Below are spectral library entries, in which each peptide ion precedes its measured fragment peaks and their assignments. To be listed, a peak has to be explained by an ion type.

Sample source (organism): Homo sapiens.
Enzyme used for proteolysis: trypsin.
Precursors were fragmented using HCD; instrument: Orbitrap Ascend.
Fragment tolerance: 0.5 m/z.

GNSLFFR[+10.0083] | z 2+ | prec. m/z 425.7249
120.09 ... 27 immonium F
155.06 ... 32 b(2)-NH3
167.11 ... 8 y(1)-H2O
172.07 ... 13 b(2)
185.13 ... 29 y(1)
241.09 ... 18 b(3)-H2O
259.08 ... 6 b(3)
314.10 ... 15 y(2)-H2O
332.18 ... 24 y(2)
461.28 ... 8 y(3)-H2O
479.27 ... 100 y(3)
592.38 ... 34 y(4)
649.35 ... 5 b(6)-NH3
661.45 ... 5 y(5)-H2O
679.42 ... 56 y(5)
680.32 ... 5 y(5) 13C
Probability: 99%